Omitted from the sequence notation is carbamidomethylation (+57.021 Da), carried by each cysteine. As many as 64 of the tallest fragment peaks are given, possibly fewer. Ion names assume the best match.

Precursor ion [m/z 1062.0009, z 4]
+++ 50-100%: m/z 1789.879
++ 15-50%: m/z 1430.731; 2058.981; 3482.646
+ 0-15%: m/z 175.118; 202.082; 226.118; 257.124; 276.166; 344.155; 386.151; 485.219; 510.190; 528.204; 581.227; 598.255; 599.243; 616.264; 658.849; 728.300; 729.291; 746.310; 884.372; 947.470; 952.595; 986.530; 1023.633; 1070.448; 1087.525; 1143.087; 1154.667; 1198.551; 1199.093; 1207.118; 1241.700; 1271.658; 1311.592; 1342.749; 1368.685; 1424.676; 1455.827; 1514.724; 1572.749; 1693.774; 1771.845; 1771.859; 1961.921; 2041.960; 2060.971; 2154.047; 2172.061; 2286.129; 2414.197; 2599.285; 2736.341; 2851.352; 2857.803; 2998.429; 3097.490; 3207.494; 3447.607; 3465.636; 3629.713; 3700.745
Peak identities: 175.118 = y1, 276.166 = y2, 986.530 = y9, 658.849 = y12^2, 1430.731 = y13, 1789.879 = y16, 1961.921 = y18, 2058.981 = y19, 2172.061 = y20, 1143.087 = y21^2, 2599.285 = y23, 2736.341 = y24, 1368.685 = y24^2, 2851.352 = y25, 2998.429 = y26, 3097.490 = y27, 3482.646 = y30, 3629.713 = y31, 3700.745 = y32, 202.082 = b2, 616.264 = b7, 1771.859 = y16-H2O, 2041.960 = y19-NH3, 2154.047 = y20-H2O, 3465.636 = y30-NH3, 528.204 = b6-NH3, 598.255 = b7-H2O, 599.243 = b7-NH3, 746.310 = b8-NH3, 226.118 = int. PQ, 257.124 = int. GQA, 344.155 = int. TGGQ, 386.151 = int. PQC, 485.219 = int. PQCV
Likeliest peptide: SNTGGQAFPQCVFDHWQILPGDPFDNSSRPSQVVAETR, 0.99
Elemental formula: C185H274N54O60S
Share of listed intensity explained: 76%
Bonds covered: 19 of 37
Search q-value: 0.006
Neutral mass: 4243.974 Da
Order not fixed by the main ion series: S1-N2, T3-Q6, P9-C11, W16-Q17, G21-D22, P23-D25, S27-R29, P30-E36

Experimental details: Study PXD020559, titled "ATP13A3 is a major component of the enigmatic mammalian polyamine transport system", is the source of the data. The sample derives from Cricetulus griseus. The study asks why mutant Chinese hamster ovary cells (CHO-MG) take up less polyamine and resist the polyamine synthesis inhibitor MGBG. Label-free membrane proteomics compared four biological replicates each of wild-type CHO and CHO-MG cells, alongside genome sequencing and knockdown or complementation of ATP13A3. Experimental condition: strain: CHO cells; material: cells; extract: membrane fraction. Proteolysis was carried out with trypsin. Source instrument: Q Exactive HF. The peak lists were processed by MaxQuant, which moves fragments of known charge to their 1+ m/z.